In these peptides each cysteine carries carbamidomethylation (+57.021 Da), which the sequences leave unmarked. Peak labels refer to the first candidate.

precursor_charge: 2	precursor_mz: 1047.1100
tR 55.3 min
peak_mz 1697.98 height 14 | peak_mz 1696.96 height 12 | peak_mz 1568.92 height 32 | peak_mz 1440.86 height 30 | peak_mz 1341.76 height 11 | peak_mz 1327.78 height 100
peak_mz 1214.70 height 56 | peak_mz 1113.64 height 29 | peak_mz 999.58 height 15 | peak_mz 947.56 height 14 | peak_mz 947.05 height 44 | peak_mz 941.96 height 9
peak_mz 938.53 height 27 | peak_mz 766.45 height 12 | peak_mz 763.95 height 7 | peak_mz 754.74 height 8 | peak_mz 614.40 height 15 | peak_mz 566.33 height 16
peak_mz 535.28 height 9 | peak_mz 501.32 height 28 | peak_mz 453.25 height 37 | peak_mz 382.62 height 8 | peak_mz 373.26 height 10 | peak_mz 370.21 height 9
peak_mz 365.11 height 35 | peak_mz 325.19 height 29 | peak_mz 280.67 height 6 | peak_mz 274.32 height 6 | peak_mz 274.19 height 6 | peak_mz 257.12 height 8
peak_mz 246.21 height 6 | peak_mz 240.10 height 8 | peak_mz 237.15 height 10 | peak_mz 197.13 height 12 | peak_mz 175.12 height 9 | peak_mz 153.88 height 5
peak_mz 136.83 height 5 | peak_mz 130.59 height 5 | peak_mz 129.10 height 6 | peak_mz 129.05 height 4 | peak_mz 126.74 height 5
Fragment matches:
175.12 → y1 +R
274.19 → y2 +V
373.26 → y3 +V
501.32 → y4 +Q
614.40 → y5 +L
999.58 → y9
1113.64 → y10 +N
1214.70 → y11 +T
1327.78 → y12 +L
1440.86 → y13 +I
1568.92 → y14 +Q
1696.96 → y15 +Q
947.05 → y17 2+ +PV
766.45 → b7
938.53 → y17-NH3 2+
197.13 → int PV
257.12 → int QQ
325.19 → int PVQ
370.21 → int QQI
453.25 → int PVQQ
566.33 → int PVQQI
1697.98 → y15 isotope
Suggested sequence: VTPVQQILTNSGQLLQVVR, very strong, 99%
Elemental formula: C92H161N27O28
Species: Homo sapiens
Residues whose order the peaks leave open: V1-T2, P3-V4, S11-L14

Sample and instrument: The sample under study is from Homo sapiens. Fragmented using HCD.